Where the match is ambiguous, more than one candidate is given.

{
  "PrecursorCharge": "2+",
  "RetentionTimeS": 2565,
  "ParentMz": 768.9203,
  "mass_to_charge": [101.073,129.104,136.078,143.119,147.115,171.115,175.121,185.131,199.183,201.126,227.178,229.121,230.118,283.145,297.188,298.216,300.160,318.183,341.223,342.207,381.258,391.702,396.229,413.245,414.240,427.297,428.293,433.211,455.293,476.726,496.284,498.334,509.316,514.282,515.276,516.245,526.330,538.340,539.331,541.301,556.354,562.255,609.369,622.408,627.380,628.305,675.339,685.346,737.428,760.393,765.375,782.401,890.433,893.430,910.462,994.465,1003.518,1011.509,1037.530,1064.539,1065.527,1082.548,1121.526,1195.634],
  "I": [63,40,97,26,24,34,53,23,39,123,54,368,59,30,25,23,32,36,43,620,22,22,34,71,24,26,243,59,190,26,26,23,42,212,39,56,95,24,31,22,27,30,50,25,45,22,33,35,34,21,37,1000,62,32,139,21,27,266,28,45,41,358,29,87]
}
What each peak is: [(175.121, "y_1 +R"), (514.282, "y_4 +PQN"), (685.346, "y_6 +GN"), (782.401, "y_7 +P"), (391.702, "y_7²⁺"), (910.462, "y_8 +Q"), (1011.509, "y_9 +T"), (1082.548, "y_10 +A"), (1195.634, "y_11 +I"), (229.121, "b_2 +DI"), (342.207, "b_3 +L"), (455.293, "b_4 +I"), (526.330, "b_5 +A"), (627.380, "b_6 +T"), (765.375, "y_7-NH3"), (893.430, "y_8-NH3"), (1064.539, "y_10-H2O"), (1065.527, "y_10-NH3"), (609.369, "b_6-H2O"), (737.428, "b_7-H2O"), (201.126, "a_2"), (427.297, "a_4"), (498.334, "a_5"), (185.131, "int IA"), (199.183, "int IL-CO"), (227.178, "int IL"), (230.118, "int TQ"), (283.145, "int QPG"), (298.216, "int LIA"), (414.240, "int IATQ"), (101.073, "imm(Q)")]
Putative IDs:
1) DILIATQPGNPQNR (confidence 99%)
Modifications: none
Chemical formula: C65H109N21O22
Precursor mass error: +13.3 ppm
Share of listed intensity explained: 75%
Bonds covered: 9 of 13
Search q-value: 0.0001
Observed mass: 1535.826 Da
Stretches of unproven order: D1-I2, G9-N10, P11-N13

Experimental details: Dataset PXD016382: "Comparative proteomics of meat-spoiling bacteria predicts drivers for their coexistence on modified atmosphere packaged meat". Sample conditions: material: bacterial cells; medium: meat simulation medium; time: exponential growth phase. Peptides were generated by digestion with trypsin. Acquired on Q Exactive HF-X with HCD.